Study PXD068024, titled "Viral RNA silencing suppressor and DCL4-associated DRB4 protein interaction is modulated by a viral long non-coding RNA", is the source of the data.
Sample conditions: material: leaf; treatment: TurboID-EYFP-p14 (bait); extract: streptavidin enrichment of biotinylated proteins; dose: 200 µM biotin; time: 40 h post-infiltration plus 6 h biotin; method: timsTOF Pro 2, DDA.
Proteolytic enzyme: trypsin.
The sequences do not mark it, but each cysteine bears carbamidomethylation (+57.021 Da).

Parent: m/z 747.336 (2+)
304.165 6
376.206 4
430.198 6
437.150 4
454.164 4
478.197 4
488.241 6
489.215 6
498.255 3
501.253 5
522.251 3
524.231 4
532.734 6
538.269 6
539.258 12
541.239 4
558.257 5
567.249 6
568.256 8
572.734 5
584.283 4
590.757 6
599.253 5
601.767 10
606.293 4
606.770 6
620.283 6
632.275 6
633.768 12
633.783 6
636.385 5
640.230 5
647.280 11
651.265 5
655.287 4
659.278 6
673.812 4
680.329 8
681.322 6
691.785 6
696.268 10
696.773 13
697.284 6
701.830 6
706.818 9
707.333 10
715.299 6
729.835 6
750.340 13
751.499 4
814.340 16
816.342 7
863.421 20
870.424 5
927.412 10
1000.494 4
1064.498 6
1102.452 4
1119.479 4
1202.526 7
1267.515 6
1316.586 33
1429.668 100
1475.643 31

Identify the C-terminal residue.
Arginine (R)

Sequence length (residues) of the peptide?
Number of residues: 12.

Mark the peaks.
304.165 y2 +ER | 538.269 y4 +YA | 814.340 y6 +EM(+15.99) | 927.412 y7 +I | 1064.498 y8 +H | 633.768 y10 2+ +SD | 430.198 b4 | 567.249 b5 +H | 680.329 b6 +I | 1119.479 b9 +EM(+15.99)Y | 750.340 y6-CH4SO | 863.421 y7-CH4SO | 524.231 y8-NH3 2+ | 1316.586 y11-CH4SO | 1102.452 b9-NH3 | 651.265 b11-H2O 2+ | 539.258 a5

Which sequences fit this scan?
  INSDHIEM(+15.99)YAER (0.99)

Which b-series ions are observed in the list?
b4, b5, b6 and b9.

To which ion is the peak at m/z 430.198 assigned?
It is b4 at m/z 430.198: the first 4 residues (INSD), charge 1+.

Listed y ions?
y2, y4, y6, y7, y8 and y10.

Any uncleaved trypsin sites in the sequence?
Count: 0.